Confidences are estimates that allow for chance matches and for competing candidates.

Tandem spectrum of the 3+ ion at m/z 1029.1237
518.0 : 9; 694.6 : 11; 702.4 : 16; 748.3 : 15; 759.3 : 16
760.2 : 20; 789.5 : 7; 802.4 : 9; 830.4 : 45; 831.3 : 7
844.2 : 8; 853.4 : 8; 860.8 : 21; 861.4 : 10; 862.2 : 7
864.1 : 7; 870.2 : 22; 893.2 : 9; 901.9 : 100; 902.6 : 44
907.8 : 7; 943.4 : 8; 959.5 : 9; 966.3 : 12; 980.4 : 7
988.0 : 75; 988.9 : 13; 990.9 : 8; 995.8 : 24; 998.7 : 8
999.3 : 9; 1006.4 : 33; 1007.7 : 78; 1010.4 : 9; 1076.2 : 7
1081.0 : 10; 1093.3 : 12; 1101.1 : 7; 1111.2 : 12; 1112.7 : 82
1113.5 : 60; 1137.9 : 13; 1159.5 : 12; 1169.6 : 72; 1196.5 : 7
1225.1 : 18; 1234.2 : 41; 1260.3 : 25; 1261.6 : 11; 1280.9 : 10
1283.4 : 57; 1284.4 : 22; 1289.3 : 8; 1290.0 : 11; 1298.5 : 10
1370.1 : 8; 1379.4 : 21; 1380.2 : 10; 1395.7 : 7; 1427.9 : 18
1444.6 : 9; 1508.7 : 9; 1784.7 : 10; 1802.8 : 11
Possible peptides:
1. TPEYQELYSGDPQW[+31.9898]VTESIAGM[+15.9949]AHDGR (85%)
Molecular formula: C132H193N35O49S; Theoretical neutral mass: 3084.3407 Da; Matched intensity: 61%; Backbone bonds with an ion: 21 of 26; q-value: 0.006; Species: Trichococcus patagoniensis
Fragment ions:
518.0 : 9 [n/a]; 694.6 : 11 [n/a]; 702.4 : 16 [y6]; 748.3 : 15 [b6]; 759.3 : 16 [y7]
760.2 : 20 [n/a]; 789.5 : 7 [y14++]; 802.4 : 9 [n/a]; 830.4 : 45 [y8]; 831.3 : 7 [y8 isotope]
844.2 : 8 [n/a]; 853.4 : 8 [y15++]; 860.8 : 21 [n/a]; 861.4 : 10 [b7]; 862.2 : 7 [n/a]
864.1 : 7 [b14++]; 870.2 : 22 [n/a]; 893.2 : 9 [n/a]; 901.9 : 100 [y16++]; 902.6 : 44 [n/a]
907.8 : 7 [n/a]; 943.4 : 8 [y9]; 959.5 : 9 [y17++]; 966.3 : 12 [n/a]; 980.4 : 7 [n/a]
988.0 : 75 [y18++]; 988.9 : 13 [n/a]; 990.9 : 8 [n/a]; 995.8 : 24 [y26+++]; 998.7 : 8 [n/a]
999.3 : 9 [n/a]; 1006.4 : 33 [b8-H2O]; 1007.7 : 78 [n/a]; 1010.4 : 9 [n/a]; 1076.2 : 7 [n/a]
1081.0 : 10 [n/a]; 1093.3 : 12 [n/a]; 1101.1 : 7 [n/a]; 1111.2 : 12 [n/a]; 1112.7 : 82 [y20++]
1113.5 : 60 [n/a]; 1137.9 : 13 [n/a]; 1159.5 : 12 [y11]; 1169.6 : 72 [y21++]; 1196.5 : 7 [n/a]
1225.1 : 18 [y22-H2O++]; 1234.2 : 41 [y22++]; 1260.3 : 25 [y12]; 1261.6 : 11 [n/a]; 1280.9 : 10 [n/a]
1283.4 : 57 [b11]; 1284.4 : 22 [b11 isotope]; 1289.3 : 8 [n/a]; 1290.0 : 11 [n/a]; 1298.5 : 10 [y23++]
1370.1 : 8 [b24++]; 1379.4 : 21 [y24++]; 1380.2 : 10 [n/a]; 1395.7 : 7 [n/a]; 1427.9 : 18 [b25++]
1444.6 : 9 [y25++]; 1508.7 : 9 [b13]; 1784.7 : 10 [n/a]; 1802.8 : 11 [y16]

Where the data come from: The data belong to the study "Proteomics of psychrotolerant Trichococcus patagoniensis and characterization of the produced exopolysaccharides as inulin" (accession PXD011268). This sample is of Trichococcus patagoniensis origin. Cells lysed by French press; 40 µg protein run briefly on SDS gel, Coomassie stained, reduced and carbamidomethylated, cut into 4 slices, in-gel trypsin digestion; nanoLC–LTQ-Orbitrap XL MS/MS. The sample: strain: DSM 18806T; material: cells; treatment: growth at 30 °C; extract: French press lysate, in-gel tryptic digest; fraction: gel slice a. Proteolytic enzyme: trypsin. MS2 fragmentation method: CID. Fragments were measured at unit resolution, so match them within 0.5 m/z.